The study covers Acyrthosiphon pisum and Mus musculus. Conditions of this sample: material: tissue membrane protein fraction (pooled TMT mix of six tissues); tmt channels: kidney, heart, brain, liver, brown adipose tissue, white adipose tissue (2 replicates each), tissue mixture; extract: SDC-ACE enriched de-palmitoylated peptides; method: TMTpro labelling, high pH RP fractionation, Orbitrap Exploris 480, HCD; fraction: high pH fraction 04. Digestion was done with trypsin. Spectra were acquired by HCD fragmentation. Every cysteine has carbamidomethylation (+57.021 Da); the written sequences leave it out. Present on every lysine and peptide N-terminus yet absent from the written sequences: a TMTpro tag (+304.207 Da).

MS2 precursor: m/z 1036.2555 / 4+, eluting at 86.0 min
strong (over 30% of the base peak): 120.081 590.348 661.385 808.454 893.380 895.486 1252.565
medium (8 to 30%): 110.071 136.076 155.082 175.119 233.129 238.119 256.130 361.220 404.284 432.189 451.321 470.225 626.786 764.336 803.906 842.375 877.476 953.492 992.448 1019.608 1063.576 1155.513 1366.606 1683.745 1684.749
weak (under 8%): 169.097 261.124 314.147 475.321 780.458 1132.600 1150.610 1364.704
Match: VADAFSPASVDNQLNAQLAAGNPGYNPYVECQDSVR
Conf.: near certain
Elemental formula: C172[13C]7H274N48[15N]2O61S
Intensity explained: 92%
Bonds covered: 18 of 35
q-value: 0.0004
From protein: Lipolysis-stimulated lipoprotein receptor (Lsr, Q99KG5)
Location: 83-118
Organism: Mus musculus
Neutral mass: 4140.993 Da
Stretches of unproven order: P7-A8, V10-D11, N12-N22, P23-Y25, C31-D33, S34-V35
Peak annotations:
120.08 → F immonium
136.08 → Y immonium
155.08 → int. PG
169.10 → int. PA
175.12 → y(1)
233.13 → int. PY-CO
238.12 → int. SPA-H2O
256.13 → int. SPA
261.12 → int. PY
314.15 → int. NAQ
361.22 → y(3)
404.28 → b(1)
432.19 → int. NPGY
470.23 → int. PASVD
475.32 → b(2)
590.35 → b(3)
626.79 → y(10)++
661.39 → b(4)
764.34 → y(6)
780.46 → a(5)
808.45 → b(5)
842.38 → y(14)++
877.48 → b(6)-H2O
893.38 → y(7)
895.49 → b(6)
992.45 → y(8)
1063.58 → b(8)
1132.60 → b(9)-H2O
1150.61 → b(9)
1155.51 → y(9)
1252.57 → y(10)
1364.70 → b(11)
1366.61 → y(11)
1683.75 → y(14)
1684.75 → y(14) isotope